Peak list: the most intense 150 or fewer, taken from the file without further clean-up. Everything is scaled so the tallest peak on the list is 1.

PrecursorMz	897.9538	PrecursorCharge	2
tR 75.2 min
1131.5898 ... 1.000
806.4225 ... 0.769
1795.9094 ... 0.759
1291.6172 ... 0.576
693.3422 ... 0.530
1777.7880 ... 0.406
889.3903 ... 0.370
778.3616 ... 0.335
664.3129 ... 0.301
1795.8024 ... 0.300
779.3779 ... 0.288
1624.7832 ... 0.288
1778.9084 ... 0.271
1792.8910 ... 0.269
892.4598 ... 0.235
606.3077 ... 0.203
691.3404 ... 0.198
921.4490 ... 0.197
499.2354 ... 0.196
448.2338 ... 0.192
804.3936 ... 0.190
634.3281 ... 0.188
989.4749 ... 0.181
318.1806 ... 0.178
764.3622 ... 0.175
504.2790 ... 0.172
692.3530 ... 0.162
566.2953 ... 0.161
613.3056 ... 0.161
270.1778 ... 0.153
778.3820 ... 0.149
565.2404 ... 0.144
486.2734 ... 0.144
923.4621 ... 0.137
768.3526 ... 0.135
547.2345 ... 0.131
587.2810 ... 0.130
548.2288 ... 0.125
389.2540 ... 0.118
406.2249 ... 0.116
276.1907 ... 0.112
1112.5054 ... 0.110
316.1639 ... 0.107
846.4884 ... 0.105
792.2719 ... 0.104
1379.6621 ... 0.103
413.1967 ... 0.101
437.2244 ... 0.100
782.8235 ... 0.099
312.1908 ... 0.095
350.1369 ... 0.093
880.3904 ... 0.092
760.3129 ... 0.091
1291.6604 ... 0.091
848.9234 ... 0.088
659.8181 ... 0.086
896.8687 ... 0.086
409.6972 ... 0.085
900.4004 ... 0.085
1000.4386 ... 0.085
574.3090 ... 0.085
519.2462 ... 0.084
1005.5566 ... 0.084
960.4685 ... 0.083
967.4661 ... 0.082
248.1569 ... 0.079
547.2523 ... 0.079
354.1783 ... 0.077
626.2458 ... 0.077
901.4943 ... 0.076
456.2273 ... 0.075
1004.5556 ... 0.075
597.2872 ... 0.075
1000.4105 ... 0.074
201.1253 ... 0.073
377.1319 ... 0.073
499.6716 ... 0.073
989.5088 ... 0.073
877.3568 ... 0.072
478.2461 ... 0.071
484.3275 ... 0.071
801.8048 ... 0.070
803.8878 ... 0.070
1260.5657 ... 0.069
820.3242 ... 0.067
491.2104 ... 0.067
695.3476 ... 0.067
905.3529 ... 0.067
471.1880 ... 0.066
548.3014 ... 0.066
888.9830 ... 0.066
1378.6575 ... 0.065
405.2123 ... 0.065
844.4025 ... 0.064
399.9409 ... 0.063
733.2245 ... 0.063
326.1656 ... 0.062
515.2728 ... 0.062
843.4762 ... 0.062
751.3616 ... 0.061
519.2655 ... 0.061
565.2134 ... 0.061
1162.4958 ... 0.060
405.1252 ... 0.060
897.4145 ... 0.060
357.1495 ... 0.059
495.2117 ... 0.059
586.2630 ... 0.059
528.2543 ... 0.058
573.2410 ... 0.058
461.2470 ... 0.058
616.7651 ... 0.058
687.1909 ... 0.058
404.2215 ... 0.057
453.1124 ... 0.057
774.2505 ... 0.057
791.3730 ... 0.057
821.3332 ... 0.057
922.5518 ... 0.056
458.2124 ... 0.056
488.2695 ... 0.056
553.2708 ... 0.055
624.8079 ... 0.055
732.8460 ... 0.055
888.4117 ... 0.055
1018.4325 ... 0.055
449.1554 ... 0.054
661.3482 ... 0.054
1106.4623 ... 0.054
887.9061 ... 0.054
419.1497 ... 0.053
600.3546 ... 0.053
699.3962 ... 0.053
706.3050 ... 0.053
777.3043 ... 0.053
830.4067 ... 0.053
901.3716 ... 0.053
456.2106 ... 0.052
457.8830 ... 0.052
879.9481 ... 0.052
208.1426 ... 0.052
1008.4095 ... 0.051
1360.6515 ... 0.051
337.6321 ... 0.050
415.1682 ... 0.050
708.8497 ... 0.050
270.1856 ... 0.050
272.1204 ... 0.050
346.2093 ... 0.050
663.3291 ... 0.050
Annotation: 248.1569 (y2 +TK); 478.2461 (y4 +TE); 606.3077 (y5 +Q); 693.3422 (y6 +S); 806.4225 (y7 +I); 921.4490 (y8 +D); 1131.5898 (y10 +PL); 566.2953 (y10++); 1291.6172 (y11 +C(cam)); 1378.6575 (y12 +S); 1624.7832 (y14 +VF); 270.1778 (b3 +VAV); 504.2790 (b5 +FS); 664.3129 (b6 +C(cam)); 989.4749 (b9 +PLD); 1360.6515 (y12-H2O); 803.8878 (y14-H2O++); 804.3936 (y14-NH3++); 486.2734 (b5-H2O); 318.1806 (int. AVF); 405.2123 (int. AVFS); 1379.6621 (y12 M+1)
ID: VAVFSC(cam)PLDISQTETK
Reliability: very strong
Alternatives: n/a
Molecular formula: C78H127N19O27S | Error: +3.4 ppm | Protein match: Probable T-complex protein 1 subunit theta (cct8, P78921) | Location: 239-254 | Taxon: Schizosaccharomyces pombe | Observed mass: 1793.893 Da

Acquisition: Organism: Schizosaccharomyces pombe 927. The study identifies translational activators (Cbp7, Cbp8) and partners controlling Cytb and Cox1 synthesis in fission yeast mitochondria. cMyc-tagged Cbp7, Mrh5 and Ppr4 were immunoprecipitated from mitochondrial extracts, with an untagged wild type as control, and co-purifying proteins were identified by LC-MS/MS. Recorded for this sample: material: mitochondria; extract: anti-cMyc immunoprecipitate. Digested with trypsin. The mass spectrometer was timsTOF Pro.